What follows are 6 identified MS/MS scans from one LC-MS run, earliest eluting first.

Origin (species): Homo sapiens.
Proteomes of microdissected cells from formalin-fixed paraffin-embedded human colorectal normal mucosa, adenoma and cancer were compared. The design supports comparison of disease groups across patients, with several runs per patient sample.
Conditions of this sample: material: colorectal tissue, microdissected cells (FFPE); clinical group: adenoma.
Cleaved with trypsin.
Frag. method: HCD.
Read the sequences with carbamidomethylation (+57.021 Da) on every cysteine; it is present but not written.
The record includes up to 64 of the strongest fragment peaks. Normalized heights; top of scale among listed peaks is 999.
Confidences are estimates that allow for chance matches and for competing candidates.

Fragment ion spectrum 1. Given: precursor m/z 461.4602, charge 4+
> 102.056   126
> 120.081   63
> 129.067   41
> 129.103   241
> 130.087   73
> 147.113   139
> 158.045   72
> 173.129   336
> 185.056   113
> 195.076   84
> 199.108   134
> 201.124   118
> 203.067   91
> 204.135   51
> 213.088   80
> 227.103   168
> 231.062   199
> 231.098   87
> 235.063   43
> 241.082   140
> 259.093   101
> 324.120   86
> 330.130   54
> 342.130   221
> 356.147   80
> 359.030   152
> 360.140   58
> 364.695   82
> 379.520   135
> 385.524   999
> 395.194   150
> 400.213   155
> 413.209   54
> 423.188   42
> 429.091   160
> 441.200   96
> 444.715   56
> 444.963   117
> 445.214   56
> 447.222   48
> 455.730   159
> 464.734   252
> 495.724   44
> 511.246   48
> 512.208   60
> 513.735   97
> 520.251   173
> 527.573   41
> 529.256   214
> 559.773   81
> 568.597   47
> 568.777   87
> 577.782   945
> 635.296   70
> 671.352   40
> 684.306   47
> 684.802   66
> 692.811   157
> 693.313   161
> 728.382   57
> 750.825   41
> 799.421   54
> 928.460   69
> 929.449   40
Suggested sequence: EETVN(deam)DPEEAGHRSGSK - very high, 99%
Marked peaks:
> 102.056   126 a1
> 120.081   63 ?
> 129.067   41 int(AG)
> 129.103   241 y1-H2O
> 130.087   73 y1-NH3
> 147.113   139 y1
> 158.045   72 ?
> 173.129   336 int(TV-CO)
> 185.056   113 ?
> 195.076   84 ?
> 199.108   134 int(PE-CO)
> 201.124   118 int(TV)
> 203.067   91 int(N(deam)D-CO)
> 204.135   51 ?
> 213.088   80 int(DP)
> 227.103   168 int(PE)
> 231.062   199 int(N(deam)D)
> 231.098   87 a2
> 235.063   43 ?
> 241.082   140 b2-H2O
> 259.093   101 b2
> 324.120   86 ?
> 330.130   54 int(VN(deam)D)
> 342.130   221 b3-H2O
> 356.147   80 int(PEE)
> 359.030   152 ?
> 360.140   58 b3
> 364.695   82 y7 2+
> 379.520   135 ?
> 385.524   999 y11 3+
> 395.194   150 ?
> 400.213   155 y8 2+
> 413.209   54 ?
> 423.188   42 ?
> 429.091   160 ?
> 441.200   96 b4-H2O
> 444.715   56 ?
> 444.963   117 ?
> 445.214   56 ?
> 447.222   48 ?
> 455.730   159 y9-H2O 2+
> 464.734   252 y9 2+
> 495.724   44 ?
> 511.246   48 ?
> 512.208   60 ?
> 513.735   97 ?
> 520.251   173 y10-H2O 2+
> 527.573   41 ?
> 529.256   214 y10 2+
> 559.773   81 ?
> 568.597   47 ?
> 568.777   87 y11-H2O 2+
> 577.782   945 y11 2+
> 635.296   70 y12 2+
> 671.352   40 ?
> 684.306   47 ?
> 684.802   66 ?
> 692.811   157 y13 2+
> 693.313   161 y13 2+ isotope
> 728.382   57 y7
> 750.825   41 ?
> 799.421   54 y8
> 928.460   69 y9
> 929.449   40 ?

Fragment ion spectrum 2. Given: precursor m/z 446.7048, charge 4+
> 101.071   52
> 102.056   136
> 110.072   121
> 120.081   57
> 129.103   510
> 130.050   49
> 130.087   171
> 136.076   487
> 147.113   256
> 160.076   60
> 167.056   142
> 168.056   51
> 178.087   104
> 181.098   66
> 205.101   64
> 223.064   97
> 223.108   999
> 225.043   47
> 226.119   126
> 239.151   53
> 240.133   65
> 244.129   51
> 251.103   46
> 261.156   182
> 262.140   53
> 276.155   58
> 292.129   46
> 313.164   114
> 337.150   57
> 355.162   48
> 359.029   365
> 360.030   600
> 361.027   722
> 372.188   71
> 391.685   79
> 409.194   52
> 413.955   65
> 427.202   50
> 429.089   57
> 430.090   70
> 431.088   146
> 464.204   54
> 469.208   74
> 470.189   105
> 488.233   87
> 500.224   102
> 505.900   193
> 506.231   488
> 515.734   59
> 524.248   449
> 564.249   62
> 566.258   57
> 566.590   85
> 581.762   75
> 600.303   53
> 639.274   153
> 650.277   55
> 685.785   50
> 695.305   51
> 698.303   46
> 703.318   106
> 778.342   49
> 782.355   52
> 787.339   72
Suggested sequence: SYQKN(deam)DWRDAEENK - very high, 98%
Marked peaks:
> 101.071   52 immonium Q
> 102.056   136 immonium E
> 110.072   121 ?
> 120.081   57 ?
> 129.103   510 y1-H2O
> 130.050   49 ?
> 130.087   171 y1-NH3
> 136.076   487 immonium Y
> 147.113   256 y1
> 160.076   60 ?
> 167.056   142 ?
> 168.056   51 ?
> 178.087   104 ?
> 181.098   66 ?
> 205.101   64 ?
> 223.064   97 ?
> 223.108   999 a2
> 225.043   47 ?
> 226.119   126 ?
> 239.151   53 ?
> 240.133   65 ?
> 244.129   51 y2-NH3
> 251.103   46 b2
> 261.156   182 y2
> 262.140   53 ?
> 276.155   58 ?
> 292.129   46 ?
> 313.164   114 ?
> 337.150   57 ?
> 355.162   48 ?
> 359.029   365 ?
> 360.030   600 ?
> 361.027   722 ?
> 372.188   71 y3-H2O
> 391.685   79 ?
> 409.194   52 ?
> 413.955   65 ?
> 427.202   50 ?
> 429.089   57 ?
> 430.090   70 ?
> 431.088   146 ?
> 464.204   54 ?
> 469.208   74 ?
> 470.189   105 ?
> 488.233   87 ?
> 500.224   102 ?
> 505.900   193 ?
> 506.231   488 ?
> 515.734   59 y8-NH3 2+
> 524.248   449 y8 2+
> 564.249   62 ?
> 566.258   57 y13 3+
> 566.590   85 y13 3+ isotope
> 581.762   75 y9 2+
> 600.303   53 ?
> 639.274   153 y10 2+
> 650.277   55 ?
> 685.785   50 ?
> 695.305   51 ?
> 698.303   46 ?
> 703.318   106 y11 2+
> 778.342   49 ?
> 782.355   52 ?
> 787.339   72 ?

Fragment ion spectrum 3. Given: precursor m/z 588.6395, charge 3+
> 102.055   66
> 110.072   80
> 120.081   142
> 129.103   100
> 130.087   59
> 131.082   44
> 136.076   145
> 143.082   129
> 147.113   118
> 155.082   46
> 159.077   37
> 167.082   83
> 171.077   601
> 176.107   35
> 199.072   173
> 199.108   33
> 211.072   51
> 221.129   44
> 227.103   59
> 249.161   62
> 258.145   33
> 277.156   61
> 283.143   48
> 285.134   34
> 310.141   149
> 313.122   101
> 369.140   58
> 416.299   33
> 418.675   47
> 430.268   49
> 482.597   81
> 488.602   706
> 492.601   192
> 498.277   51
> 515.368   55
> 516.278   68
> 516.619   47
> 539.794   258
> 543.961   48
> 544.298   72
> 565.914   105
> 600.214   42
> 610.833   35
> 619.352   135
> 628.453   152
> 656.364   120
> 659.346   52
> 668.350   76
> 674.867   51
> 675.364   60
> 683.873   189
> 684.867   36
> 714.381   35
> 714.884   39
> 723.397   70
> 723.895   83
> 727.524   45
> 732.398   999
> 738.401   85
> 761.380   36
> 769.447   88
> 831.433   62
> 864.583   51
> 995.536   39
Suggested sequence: (carb)-ADAPEEEDHVLVLRK - very high, 99%
Marked peaks:
> 102.055   66 immonium E
> 110.072   80 immonium H
> 120.081   142 ?
> 129.103   100 y1-H2O
> 130.087   59 y1-NH3
> 131.082   44 ?
> 136.076   145 ?
> 143.082   129 ?
> 147.113   118 y1
> 155.082   46 ?
> 159.077   37 ?
> 167.082   83 ?
> 171.077   601 ?
> 176.107   35 ?
> 199.072   173 ?
> 199.108   33 ?
> 211.072   51 ?
> 221.129   44 ?
> 227.103   59 ?
> 249.161   62 ?
> 258.145   33 ?
> 277.156   61 ?
> 283.143   48 ?
> 285.134   34 ?
> 310.141   149 ?
> 313.122   101 ?
> 369.140   58 ?
> 416.299   33 y3
> 418.675   47 ?
> 430.268   49 ?
> 482.597   81 ?
> 488.602   706 y12 3+
> 492.601   192 ?
> 498.277   51 ?
> 515.368   55 y4
> 516.278   68 ?
> 516.619   47 ?
> 539.794   258 ?
> 543.961   48 ?
> 544.298   72 ?
> 565.914   105 ?
> 600.214   42 int(PEEED)
> 610.833   35 y10-NH3 2+
> 619.352   135 y10 2+
> 628.453   152 y5
> 656.364   120 ?
> 659.346   52 ?
> 668.350   76 ?
> 674.867   51 y11-H2O 2+
> 675.364   60 y11-NH3 2+
> 683.873   189 y11 2+
> 684.867   36 ?
> 714.381   35 ?
> 714.884   39 ?
> 723.397   70 y12-H2O 2+
> 723.895   83 y12-H2O 2+ isotope
> 727.524   45 y6
> 732.398   999 y12 2+
> 738.401   85 ?
> 761.380   36 ?
> 769.447   88 ?
> 831.433   62 ?
> 864.583   51 y7
> 995.536   39 ?

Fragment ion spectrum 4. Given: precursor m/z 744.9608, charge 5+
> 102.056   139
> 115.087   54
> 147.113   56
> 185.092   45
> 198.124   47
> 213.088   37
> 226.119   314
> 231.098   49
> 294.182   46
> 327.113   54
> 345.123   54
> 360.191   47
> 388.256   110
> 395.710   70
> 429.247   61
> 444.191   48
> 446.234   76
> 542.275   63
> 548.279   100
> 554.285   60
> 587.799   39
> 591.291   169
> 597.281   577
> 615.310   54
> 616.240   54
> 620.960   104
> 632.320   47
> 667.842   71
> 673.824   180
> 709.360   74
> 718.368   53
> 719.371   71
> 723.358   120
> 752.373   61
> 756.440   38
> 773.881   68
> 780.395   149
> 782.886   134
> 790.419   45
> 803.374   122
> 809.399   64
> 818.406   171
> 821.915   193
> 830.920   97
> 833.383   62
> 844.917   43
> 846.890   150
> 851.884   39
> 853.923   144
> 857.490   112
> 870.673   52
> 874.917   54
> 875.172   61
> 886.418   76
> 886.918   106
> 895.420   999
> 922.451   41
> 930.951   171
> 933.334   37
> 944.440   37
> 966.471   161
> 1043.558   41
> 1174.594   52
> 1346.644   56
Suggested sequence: PQPPVAEATPRSQEATEAAPSCVGDMADTPRDAGLK - high, 90%
Marked peaks:
> 102.056   139 immonium E
> 115.087   54 ?
> 147.113   56 y1
> 185.092   45 int(PS)
> 198.124   47 a2
> 213.088   37 int(TE-H2O)
> 226.119   314 b2
> 231.098   49 int(TE)
> 294.182   46 int(PPV)
> 327.113   54 int(PSC-H2O)
> 345.123   54 int(PSC)
> 360.191   47 ?
> 388.256   110 y4
> 395.710   70 ?
> 429.247   61 y8 2+
> 444.191   48 int(PSCV)
> 446.234   76 ?
> 542.275   63 ?
> 548.279   100 ?
> 554.285   60 ?
> 587.799   39 y11 2+
> 591.291   169 ?
> 597.281   577 y17 3+
> 615.310   54 ?
> 616.240   54 int(PSCVGD)
> 620.960   104 y18 3+
> 632.320   47 ?
> 667.842   71 ?
> 673.824   180 y13 2+
> 709.360   74 ?
> 718.368   53 ?
> 719.371   71 b7
> 723.358   120 y14 2+
> 752.373   61 ?
> 756.440   38 y7
> 773.881   68 ?
> 780.395   149 b15 2+
> 782.886   134 ?
> 790.419   45 b8
> 803.374   122 y15 2+
> 809.399   64 ?
> 818.406   171 ?
> 821.915   193 b16-H2O 2+
> 830.920   97 b16 2+
> 833.383   62 ?
> 844.917   43 ?
> 846.890   150 y16 2+
> 851.884   39 ?
> 853.923   144 ?
> 857.490   112 y8
> 870.673   52 ?
> 874.917   54 ?
> 875.172   61 ?
> 886.418   76 ?
> 886.918   106 ?
> 895.420   999 y17 2+
> 922.451   41 b18-NH3 2+
> 930.951   171 prec 4+
> 933.334   37 ?
> 944.440   37 ?
> 966.471   161 b19 2+
> 1043.558   41 y10
> 1174.594   52 y11
> 1346.644   56 y13

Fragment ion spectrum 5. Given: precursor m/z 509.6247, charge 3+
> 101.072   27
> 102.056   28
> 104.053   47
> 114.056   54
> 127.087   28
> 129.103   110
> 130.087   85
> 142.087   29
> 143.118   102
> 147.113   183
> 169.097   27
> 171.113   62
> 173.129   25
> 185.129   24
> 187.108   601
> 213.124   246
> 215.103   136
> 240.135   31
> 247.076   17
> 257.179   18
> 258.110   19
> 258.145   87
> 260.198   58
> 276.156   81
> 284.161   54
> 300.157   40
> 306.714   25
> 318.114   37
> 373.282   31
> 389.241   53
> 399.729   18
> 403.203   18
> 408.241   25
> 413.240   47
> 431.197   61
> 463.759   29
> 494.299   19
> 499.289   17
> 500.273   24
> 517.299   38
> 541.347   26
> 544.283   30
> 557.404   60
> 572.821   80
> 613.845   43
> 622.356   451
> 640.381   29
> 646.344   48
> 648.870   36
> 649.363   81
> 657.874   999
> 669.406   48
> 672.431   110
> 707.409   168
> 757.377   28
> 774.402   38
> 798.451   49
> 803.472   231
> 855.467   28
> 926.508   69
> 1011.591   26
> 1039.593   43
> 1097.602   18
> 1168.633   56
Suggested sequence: (ac)-AVAVRTLQEQLEK - very high, 99%
Marked peaks:
> 101.072   27 immonium Q
> 102.056   28 immonium E
> 104.053   47 ?
> 114.056   54 b1
> 127.087   28 ?
> 129.103   110 y1-H2O
> 130.087   85 y1-NH3
> 142.087   29 ?
> 143.118   102 int(VA-CO)
> 147.113   183 y1
> 169.097   27 ?
> 171.113   62 int(VA)
> 173.129   25 ?
> 185.129   24 a2
> 187.108   601 ?
> 213.124   246 b2
> 215.103   136 ?
> 240.135   31 ?
> 247.076   17 ?
> 257.179   18 ?
> 258.110   19 int(QE)
> 258.145   87 y2-H2O
> 260.198   58 ?
> 276.156   81 y2
> 284.161   54 b3
> 300.157   40 ?
> 306.714   25 ?
> 318.114   37 ?
> 373.282   31 ?
> 389.241   53 y3
> 399.729   18 ?
> 403.203   18 ?
> 408.241   25 ?
> 413.240   47 ?
> 431.197   61 ?
> 463.759   29 ?
> 494.299   19 ?
> 499.289   17 y4-H2O
> 500.273   24 y4-NH3
> 517.299   38 y4
> 541.347   26 ?
> 544.283   30 ?
> 557.404   60 ?
> 572.821   80 y9 2+
> 613.845   43 y10-NH3 2+
> 622.356   451 y10 2+
> 640.381   29 b6
> 646.344   48 y5
> 648.870   36 y11-H2O 2+
> 649.363   81 y11-NH3 2+
> 657.874   999 y11 2+
> 669.406   48 ?
> 672.431   110 ?
> 707.409   168 y12 2+
> 757.377   28 y6-NH3
> 774.402   38 y6
> 798.451   49 ?
> 803.472   231 ?
> 855.467   28 ?
> 926.508   69 ?
> 1011.591   26 ?
> 1039.593   43 ?
> 1097.602   18 ?
> 1168.633   56 ?

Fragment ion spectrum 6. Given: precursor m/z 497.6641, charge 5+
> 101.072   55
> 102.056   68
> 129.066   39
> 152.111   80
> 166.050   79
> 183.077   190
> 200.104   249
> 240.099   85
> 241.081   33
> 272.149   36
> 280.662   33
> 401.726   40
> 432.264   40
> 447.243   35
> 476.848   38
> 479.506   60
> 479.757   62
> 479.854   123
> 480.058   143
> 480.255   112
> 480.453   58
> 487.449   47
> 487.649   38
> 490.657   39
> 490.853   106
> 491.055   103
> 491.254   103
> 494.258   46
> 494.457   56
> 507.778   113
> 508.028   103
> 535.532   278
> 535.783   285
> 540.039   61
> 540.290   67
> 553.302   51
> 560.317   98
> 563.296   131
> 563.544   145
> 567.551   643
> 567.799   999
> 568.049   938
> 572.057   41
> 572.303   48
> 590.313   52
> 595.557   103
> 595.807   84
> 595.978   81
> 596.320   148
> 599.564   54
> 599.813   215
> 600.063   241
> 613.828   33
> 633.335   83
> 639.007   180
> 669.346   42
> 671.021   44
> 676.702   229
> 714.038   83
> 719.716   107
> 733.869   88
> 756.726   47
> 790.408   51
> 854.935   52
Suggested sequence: AQQELEEQTRRALELEQERK - high, 90%
Marked peaks:
> 101.072   55 immonium Q
> 102.056   68 immonium E
> 129.066   39 ?
> 152.111   80 y2 2+
> 166.050   79 ?
> 183.077   190 b2-NH3
> 200.104   249 b2
> 240.099   85 ?
> 241.081   33 ?
> 272.149   36 y4-NH3 2+
> 280.662   33 y4 2+
> 401.726   40 y6 2+
> 432.264   40 ?
> 447.243   35 ?
> 476.848   38 ?
> 479.506   60 ?
> 479.757   62 ?
> 479.854   123 ?
> 480.058   143 ?
> 480.255   112 ?
> 480.453   58 ?
> 487.449   47 ?
> 487.649   38 ?
> 490.657   39 ?
> 490.853   106 ?
> 491.055   103 ?
> 491.254   103 ?
> 494.258   46 prec-NH3 5+
> 494.457   56 prec-NH3 5+ isotope
> 507.778   113 ?
> 508.028   103 ?
> 535.532   278 ?
> 535.783   285 ?
> 540.039   61 ?
> 540.290   67 ?
> 553.302   51 ?
> 560.317   98 y4
> 563.296   131 ?
> 563.544   145 ?
> 567.551   643 ?
> 567.799   999 ?
> 568.049   938 ?
> 572.057   41 ?
> 572.303   48 ?
> 590.313   52 ?
> 595.557   103 ?
> 595.807   84 ?
> 595.978   81 ?
> 596.320   148 ?
> 599.564   54 ?
> 599.813   215 ?
> 600.063   241 ?
> 613.828   33 ?
> 633.335   83 ?
> 639.007   180 y15 3+
> 669.346   42 ?
> 671.021   44 ?
> 676.702   229 y16 3+
> 714.038   83 ?
> 719.716   107 y17 3+
> 733.869   88 ?
> 756.726   47 ?
> 790.408   51 ?
> 854.935   52 ?